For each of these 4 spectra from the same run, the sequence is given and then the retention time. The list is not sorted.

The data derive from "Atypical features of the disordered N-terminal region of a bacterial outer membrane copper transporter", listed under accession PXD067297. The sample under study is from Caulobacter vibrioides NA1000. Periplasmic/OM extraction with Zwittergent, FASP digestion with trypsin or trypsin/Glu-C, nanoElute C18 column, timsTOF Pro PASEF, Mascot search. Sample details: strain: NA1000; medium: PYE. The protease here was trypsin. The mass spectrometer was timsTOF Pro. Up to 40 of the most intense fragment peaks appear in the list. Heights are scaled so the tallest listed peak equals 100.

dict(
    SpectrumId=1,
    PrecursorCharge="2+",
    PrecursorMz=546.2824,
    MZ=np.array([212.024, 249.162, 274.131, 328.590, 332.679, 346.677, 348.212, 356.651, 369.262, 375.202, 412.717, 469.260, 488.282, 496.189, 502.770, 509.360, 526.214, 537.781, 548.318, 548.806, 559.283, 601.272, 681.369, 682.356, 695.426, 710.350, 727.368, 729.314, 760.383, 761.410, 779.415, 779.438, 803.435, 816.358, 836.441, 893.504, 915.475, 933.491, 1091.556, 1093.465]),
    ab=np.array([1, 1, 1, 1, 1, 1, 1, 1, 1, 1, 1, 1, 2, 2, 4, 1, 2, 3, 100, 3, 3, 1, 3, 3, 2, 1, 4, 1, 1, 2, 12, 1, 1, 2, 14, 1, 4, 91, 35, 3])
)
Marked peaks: 375.202 = y3 | 488.282 = y4 | 682.356 = y6 | 779.415 = y7 | 836.441 = y8 | 933.491 = y9 | 502.770 = y10^2 | 274.131 = b6^2 | 332.679 = y6-H2O^2 | 761.410 = y7-H2O | 915.475 = y9-H2O | 537.781 = parent-NH3^2 | 1091.556 = parent
Best match: SAPGPHGIAER
Est. probability: 99%
Eluted at 12.1 min

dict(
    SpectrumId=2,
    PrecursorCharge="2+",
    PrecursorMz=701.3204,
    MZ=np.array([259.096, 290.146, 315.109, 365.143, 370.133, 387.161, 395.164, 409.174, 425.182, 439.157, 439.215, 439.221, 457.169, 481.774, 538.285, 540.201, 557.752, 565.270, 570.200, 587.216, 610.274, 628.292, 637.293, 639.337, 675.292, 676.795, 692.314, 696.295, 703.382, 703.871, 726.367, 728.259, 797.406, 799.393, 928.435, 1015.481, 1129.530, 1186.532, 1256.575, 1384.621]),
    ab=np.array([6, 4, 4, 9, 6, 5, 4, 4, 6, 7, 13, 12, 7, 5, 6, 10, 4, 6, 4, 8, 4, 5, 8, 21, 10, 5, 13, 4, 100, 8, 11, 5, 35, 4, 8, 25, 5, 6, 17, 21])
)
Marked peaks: 439.221 = y3 | 538.285 = y4 | 639.337 = y5 | 726.367 = y6 | 797.406 = y7 | 928.435 = y8 | 1015.481 = y9 | 1129.530 = y10 | 565.270 = y10^2 | 1186.532 = y11 | 637.293 = y12^2 | 387.161 = b5 | 628.292 = y12-H2O^2 | 370.133 = b5-NH3 | 457.169 = b6-NH3 | 587.216 = b7-H2O | 692.314 = parent-H2O^2
Best match: GASGNSMASTVYEK
Est. probability: 99%
Eluted at 18.7 min

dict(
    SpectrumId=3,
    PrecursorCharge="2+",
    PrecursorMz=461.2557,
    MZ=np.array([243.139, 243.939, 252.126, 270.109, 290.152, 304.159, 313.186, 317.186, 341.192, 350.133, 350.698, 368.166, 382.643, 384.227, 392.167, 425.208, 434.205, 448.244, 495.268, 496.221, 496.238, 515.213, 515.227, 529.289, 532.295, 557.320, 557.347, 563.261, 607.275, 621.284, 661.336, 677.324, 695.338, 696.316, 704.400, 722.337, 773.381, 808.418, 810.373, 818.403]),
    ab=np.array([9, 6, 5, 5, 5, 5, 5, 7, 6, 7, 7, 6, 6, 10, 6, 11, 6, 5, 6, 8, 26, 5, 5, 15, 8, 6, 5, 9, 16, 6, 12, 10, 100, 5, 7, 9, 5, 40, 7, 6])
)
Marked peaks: 425.208 = y3 | 496.238 = y4 | 695.338 = y6 | 808.418 = y7 | 607.275 = y5-NH3 | 677.324 = y6-H2O | 313.186 = int. LAQ | 350.133 = int. AYD | 384.227 = int. LAQA | 434.205 = int. AQAY
Best match: LLAQAYDK
Est. probability: 99%
Eluted at 19.3 min

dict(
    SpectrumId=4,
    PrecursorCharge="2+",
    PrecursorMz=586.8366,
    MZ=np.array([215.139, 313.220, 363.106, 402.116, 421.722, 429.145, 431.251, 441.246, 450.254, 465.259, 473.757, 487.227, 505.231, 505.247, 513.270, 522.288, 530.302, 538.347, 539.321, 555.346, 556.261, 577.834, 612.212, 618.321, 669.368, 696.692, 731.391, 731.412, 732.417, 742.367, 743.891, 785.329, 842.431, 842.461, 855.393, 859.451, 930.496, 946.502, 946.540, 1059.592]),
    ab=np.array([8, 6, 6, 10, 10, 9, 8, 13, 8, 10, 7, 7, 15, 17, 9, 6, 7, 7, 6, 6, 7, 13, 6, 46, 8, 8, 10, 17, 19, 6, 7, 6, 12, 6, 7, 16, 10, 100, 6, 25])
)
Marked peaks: 505.247 = y4 | 618.321 = y5 | 731.412 = y6 | 859.451 = y7 | 946.502 = y8 | 473.757 = y8^2 | 1059.592 = y9 | 530.302 = y9^2 | 555.346 = b5 | 487.227 = y4-H2O | 842.431 = y7-NH3 | 421.722 = y7-NH3^2 | 577.834 = parent-H2O^2
Best match: ILSQIIDGWK
Est. probability: 99%
Eluted at 43.6 min